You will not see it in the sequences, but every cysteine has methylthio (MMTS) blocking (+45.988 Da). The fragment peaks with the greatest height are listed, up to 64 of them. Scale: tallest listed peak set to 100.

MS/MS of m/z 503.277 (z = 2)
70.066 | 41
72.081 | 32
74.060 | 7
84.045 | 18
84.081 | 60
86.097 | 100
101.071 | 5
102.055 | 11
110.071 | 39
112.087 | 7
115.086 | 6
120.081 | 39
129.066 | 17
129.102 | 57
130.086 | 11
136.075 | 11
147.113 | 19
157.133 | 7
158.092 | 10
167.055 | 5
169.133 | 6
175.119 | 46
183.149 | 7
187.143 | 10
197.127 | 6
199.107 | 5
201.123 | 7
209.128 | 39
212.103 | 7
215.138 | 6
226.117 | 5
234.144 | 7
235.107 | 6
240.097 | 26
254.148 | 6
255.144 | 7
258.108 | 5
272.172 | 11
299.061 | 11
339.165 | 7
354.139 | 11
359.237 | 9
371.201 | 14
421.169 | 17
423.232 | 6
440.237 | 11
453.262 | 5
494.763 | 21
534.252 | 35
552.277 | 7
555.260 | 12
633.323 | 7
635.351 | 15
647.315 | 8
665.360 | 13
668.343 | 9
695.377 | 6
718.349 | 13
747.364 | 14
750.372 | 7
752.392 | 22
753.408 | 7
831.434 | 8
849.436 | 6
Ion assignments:
mz,ion
175.119,y1 +R
359.237,y3 +AL
635.351,y5 +FE
750.372,y6 +D
849.436,y7 +V
371.201,b3 +RVD
647.315,b5 +FE
718.349,b6 +A
831.434,b7 +L
158.092,y1-NH3
494.763,prec-NH3++
72.081,imm. V
84.045,imm. E-H2O
86.097,imm. L/I
102.055,imm. E
112.087,imm. R-NH3
120.081,imm. F
First choice: RVDFEALR
ID confidence: 99%
Mods: none
Molecular formula: C44H72N14O13
Calculated mass: 1004.5403 Da
Intensity explained: 36%
Bond coverage: 6 of 7
Protein's organism: Saccharomyces cerevisiae

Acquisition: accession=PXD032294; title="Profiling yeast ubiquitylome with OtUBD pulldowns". Species: Saccharomyces cerevisiae. Experimental condition: material: whole cell lysate, affinity pulldown eluate; medium: YPD; time: mid-exponential phase. The peptides result from digestion with trypsin. Measured on Q Exactive.